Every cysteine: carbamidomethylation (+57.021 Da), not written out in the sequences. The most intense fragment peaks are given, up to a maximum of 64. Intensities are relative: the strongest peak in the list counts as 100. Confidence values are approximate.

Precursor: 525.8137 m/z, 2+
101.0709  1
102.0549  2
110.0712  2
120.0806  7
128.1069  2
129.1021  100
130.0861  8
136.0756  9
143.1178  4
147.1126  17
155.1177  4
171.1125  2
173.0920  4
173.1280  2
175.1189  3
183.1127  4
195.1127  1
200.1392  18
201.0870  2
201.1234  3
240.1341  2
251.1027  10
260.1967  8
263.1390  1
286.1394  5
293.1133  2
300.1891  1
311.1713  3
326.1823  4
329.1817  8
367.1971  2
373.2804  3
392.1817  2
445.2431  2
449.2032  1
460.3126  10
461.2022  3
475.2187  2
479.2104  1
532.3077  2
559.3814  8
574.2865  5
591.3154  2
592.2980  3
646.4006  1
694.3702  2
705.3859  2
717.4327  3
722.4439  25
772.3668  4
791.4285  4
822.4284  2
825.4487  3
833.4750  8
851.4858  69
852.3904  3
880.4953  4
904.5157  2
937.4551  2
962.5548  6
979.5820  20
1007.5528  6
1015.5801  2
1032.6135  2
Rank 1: AKEYVSLLK
Certainty: confident
Modifications: none; Chemical formula: C49H83N11O14; Calculated mass: 1049.6121 Da; Precursor mass error: +0.7 ppm; Backbone bonds with an ion: 8 of 8; Measured neutral mass: 1049.613 Da; Residues the ladder does not order: none
Fragment ions:
  147.1126 y1
  260.1967 y2
  373.2804 y3
  460.3126 y4
  559.3814 y5
  722.4439 y6
  851.4858 y7
  979.5820 y8
  200.1392 b2
  329.1817 b3
  591.3154 b5
  791.4285 b7
  904.5157 b8
  129.1021 y1-H2O
  130.0861 y1-NH3
  833.4750 y7-H2O
  962.5548 y8-NH3
  183.1127 b2-NH3
  311.1713 b3-H2O
  475.2187 b4-NH3
  574.2865 b5-NH3
  173.1280 int. SL-CO
  201.1234 int. SL
  263.1390 int. YV
  293.1133 int. EY
  300.1891 int. VSL
  392.1817 int. EYV
  479.2104 int. EYVS
  102.0549 immonium E
  136.0756 immonium Y

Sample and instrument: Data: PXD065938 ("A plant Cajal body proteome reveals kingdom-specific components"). Biological source: Nicotiana benthamiana. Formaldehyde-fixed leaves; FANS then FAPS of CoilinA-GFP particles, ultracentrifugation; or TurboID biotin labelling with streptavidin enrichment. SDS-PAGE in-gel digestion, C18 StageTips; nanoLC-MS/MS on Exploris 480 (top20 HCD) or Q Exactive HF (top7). Conditions of this sample: material: leaf nuclear fractions and isolated Cajal bodies; extract: fluorescence-activated sorted nuclei and particles, crosslink reversed; method: label-free, Orbitrap Exploris 480, top20 HCD; pooled peak list. Proteolytic enzyme: trypsin. Where isotope peaks gave a fragment's charge, it was converted to its singly charged m/z.